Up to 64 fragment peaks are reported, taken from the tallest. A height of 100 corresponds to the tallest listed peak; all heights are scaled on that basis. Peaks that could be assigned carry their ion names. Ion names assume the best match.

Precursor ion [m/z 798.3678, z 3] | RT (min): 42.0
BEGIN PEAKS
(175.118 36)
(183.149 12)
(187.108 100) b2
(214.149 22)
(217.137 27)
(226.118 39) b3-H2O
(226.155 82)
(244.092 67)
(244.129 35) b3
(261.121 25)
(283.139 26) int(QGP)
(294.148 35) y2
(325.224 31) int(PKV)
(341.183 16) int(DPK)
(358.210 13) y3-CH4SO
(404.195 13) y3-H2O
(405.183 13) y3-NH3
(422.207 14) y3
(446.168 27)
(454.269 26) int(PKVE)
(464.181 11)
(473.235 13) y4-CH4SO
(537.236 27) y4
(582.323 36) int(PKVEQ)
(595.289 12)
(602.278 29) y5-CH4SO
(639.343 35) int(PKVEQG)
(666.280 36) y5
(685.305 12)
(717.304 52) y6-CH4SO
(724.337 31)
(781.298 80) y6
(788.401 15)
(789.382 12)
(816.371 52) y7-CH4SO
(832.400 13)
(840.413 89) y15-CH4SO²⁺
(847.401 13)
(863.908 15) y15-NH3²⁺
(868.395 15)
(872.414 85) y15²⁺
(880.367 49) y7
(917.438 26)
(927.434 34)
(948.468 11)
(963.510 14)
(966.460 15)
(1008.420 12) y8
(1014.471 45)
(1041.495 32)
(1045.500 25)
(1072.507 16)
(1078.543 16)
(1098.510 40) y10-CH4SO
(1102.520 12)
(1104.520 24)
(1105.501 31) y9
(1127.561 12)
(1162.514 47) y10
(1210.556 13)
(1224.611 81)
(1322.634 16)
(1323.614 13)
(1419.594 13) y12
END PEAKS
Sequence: SVGSGFDPKVEQGPQVDEDQM[+15.9949]K (99%)
Modifications: oxidation on M21
Theoretical neutral mass: 2392.0853 Da
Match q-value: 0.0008
Neutral mass: 2392.082 Da

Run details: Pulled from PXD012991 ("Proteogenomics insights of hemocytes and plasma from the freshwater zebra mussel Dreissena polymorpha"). The sample was obtained from Dreissena polymorpha. The proteins had been digested by trypsin. The instrument was Q Exactive.